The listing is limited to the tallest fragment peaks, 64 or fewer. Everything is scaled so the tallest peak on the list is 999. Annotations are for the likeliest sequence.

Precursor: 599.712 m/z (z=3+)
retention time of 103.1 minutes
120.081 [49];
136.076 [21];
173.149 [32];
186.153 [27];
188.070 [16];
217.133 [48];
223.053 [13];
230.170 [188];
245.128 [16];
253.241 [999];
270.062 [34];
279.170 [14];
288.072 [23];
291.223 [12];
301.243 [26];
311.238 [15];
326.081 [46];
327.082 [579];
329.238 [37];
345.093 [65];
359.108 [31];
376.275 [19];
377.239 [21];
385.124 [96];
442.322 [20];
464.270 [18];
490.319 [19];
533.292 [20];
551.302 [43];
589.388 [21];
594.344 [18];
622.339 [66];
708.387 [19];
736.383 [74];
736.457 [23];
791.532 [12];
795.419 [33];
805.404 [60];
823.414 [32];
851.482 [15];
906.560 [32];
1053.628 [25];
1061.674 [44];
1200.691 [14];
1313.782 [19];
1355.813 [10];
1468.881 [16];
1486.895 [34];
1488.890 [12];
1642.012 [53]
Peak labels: 376.275 -> y1, 490.319 -> y2, 736.457 -> y4, 851.482 -> y5, 1355.813 -> y7, 1468.881 -> y8, 329.238 -> b1, 442.322 -> b2, 589.388 -> b3, 1061.674 -> b5, 301.243 -> a1, 120.081 -> F immonium, 230.170 -> intact tag
Top hit: (+229.16)-VIFK(+229.16)DFVNK(+229.16) (90%)
PTMs: a TMT 6/10/11-plex tag on the N-terminus, a TMT 6/10/11-plex tag on K4 and a TMT 6/10/11-plex tag on K9
Theoretical neutral mass: 1796.1169 Da
Share of listed intensity explained: 15%
Order taken from the database: F6-V7

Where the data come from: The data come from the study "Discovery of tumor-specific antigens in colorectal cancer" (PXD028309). Sample: Homo sapiens. Sample details: material: colon tissue (tumor and matched normal adjacent tissue); clinical group: colorectal cancer patient; extract: MHC class I immunoprecipitation (W6/32); tmt channels: normal adjacent tissue (126) and tumor (127N). Protein digestion was performed with trypsin. Source instrument: Orbitrap Exploris 480.